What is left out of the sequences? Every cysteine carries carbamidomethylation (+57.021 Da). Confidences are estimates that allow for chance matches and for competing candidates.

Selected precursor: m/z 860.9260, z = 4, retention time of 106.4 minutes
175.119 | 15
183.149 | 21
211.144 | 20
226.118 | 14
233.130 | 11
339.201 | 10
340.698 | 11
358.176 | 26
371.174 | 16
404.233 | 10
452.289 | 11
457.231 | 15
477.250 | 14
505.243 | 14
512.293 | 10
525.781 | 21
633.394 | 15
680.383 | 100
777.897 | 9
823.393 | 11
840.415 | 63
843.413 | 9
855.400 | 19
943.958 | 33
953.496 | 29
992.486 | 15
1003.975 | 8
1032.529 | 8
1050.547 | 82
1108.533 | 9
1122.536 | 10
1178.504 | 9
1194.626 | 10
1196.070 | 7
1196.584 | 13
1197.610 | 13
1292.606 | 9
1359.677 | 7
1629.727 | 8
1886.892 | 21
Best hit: EKPQIICYPGTGHYIEPPYFPLCPASLHR, 90%
Molecular formula: C159H234N40O42S2; Precursor mass error: -2.8 ppm; Intensity explained: 83%; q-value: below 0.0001; Protein: Peroxisomal succinyl-coenzyme A thioesterase (ACOT4, Q8N9L9); Species: Homo sapiens; Observed mass: 3439.675 Da; Order taken from the database: E1-Y8, P9-E16, P18-Y19, P24-A25, S26-H28
Peak annotations: 175.119: y1, 183.149: PL-CO internal, 211.144: PL internal, 226.118: PQ internal, 233.130: b4-H2O 2+, 339.201: PQI internal, 340.698: y6 2+, 358.176: PPY internal, 371.174: PLC internal, 452.289: PQII internal, 477.250: y8 2+, 505.243: PPYF internal, 512.293: y4, 525.781: y9 2+, 680.383: y6, 777.897: y13 2+, 823.393: y7-NH3, 840.415: y7, 943.958: b16 2+, 953.496: y8, 992.486: b17 2+, 1032.529: b8, 1050.547: y9, 1122.536: b19 2+, 1196.070: b20 2+, 1196.584: y21-NH3 2+, 1197.610: y10, 1886.892: b16

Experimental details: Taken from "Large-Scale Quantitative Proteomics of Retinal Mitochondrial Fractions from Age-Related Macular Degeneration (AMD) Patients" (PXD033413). The biological source of the sample is Homo sapiens. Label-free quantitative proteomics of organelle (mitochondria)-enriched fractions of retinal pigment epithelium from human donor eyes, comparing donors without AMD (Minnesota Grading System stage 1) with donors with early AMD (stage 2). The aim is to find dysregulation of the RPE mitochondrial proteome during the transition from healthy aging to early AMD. Digestion enzyme: trypsin. Instrument for these spectra: Orbitrap Fusion Lumos.